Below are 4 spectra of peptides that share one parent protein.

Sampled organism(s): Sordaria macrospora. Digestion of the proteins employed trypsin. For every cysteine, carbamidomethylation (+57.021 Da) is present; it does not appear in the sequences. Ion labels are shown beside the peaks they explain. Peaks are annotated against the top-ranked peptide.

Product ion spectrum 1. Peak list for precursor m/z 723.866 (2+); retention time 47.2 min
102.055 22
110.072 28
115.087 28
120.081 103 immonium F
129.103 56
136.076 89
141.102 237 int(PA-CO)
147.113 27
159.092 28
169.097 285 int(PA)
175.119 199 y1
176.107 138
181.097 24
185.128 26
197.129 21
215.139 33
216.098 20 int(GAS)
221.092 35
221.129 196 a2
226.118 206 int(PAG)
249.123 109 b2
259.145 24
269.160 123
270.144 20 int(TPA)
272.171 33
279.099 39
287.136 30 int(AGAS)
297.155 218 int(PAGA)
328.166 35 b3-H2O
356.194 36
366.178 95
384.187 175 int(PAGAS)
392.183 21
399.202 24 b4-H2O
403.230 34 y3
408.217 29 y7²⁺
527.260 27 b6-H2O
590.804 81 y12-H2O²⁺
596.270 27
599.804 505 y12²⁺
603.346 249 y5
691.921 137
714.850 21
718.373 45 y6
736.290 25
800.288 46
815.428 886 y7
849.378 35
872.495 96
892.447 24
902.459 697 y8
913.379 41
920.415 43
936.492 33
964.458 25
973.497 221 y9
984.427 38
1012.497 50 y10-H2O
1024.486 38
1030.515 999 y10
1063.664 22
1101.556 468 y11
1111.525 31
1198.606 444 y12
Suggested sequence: FTPAGASPDSIIDR, 99%

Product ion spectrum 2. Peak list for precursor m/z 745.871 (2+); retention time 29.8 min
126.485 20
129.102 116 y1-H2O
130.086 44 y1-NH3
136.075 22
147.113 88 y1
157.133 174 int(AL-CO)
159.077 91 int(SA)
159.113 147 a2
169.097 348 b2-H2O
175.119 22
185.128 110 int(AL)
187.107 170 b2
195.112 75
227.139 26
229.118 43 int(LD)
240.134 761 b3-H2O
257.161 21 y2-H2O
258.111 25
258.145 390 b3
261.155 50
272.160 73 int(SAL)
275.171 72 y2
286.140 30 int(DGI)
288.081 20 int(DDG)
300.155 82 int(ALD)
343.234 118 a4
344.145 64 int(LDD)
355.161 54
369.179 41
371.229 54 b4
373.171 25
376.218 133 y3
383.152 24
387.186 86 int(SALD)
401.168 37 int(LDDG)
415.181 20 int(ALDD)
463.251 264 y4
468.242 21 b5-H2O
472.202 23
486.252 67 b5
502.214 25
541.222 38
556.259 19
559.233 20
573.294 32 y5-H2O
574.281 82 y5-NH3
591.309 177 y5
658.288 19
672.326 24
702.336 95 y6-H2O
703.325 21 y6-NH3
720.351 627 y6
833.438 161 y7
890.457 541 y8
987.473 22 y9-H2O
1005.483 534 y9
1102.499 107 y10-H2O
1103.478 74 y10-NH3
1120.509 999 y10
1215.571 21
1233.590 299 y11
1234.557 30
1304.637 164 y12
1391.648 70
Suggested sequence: VSALDDGIEQSTQK, 99%

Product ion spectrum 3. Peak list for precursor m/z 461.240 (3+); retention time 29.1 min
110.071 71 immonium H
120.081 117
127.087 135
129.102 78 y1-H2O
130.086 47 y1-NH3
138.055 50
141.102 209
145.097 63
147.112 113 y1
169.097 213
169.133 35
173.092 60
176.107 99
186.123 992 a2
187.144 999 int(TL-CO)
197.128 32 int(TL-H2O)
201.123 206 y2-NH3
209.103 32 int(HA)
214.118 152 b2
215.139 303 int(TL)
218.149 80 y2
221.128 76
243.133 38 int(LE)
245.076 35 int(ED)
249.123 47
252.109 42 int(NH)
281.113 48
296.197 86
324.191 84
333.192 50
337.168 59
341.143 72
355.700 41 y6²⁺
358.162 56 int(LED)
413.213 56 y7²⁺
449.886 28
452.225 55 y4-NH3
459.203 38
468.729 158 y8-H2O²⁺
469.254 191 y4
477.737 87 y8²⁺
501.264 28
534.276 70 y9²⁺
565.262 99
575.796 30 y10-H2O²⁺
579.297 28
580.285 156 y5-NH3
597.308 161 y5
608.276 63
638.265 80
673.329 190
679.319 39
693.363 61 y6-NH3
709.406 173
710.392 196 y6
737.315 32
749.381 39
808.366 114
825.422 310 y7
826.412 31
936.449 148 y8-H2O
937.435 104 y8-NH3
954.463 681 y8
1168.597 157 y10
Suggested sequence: NVTLEDLQNHAK, 99%

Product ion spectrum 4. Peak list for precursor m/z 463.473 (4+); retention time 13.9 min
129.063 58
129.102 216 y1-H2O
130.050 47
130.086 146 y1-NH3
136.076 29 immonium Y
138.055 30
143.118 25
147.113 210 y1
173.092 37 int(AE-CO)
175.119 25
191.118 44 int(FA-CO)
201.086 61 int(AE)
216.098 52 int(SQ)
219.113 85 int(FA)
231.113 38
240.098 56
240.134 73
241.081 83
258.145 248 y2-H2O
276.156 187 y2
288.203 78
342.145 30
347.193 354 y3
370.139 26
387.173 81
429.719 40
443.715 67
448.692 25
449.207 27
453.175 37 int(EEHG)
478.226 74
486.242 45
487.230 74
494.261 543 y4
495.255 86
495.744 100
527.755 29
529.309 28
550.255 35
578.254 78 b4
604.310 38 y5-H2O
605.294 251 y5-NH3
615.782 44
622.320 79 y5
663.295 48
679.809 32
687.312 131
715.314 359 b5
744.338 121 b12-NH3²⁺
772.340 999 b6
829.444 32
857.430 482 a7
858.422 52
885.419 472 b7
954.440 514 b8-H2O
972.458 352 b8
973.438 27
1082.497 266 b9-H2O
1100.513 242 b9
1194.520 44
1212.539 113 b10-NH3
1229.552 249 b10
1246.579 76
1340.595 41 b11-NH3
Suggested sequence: YREEHGISQEQFAEK, 99%

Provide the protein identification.
Phenol 2-monooxygenase (SMACR_02070, A0A8S8ZXG6).

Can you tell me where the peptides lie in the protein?
NVTLEDLQNHAK (257-268), YREEHGISQEQFAEK (378-392), FTPAGASPDSIIDR (490-503), VSALDDGIEQSTQK (577-590).

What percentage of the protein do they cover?
Together they cover 55 out of 600 residues (9%).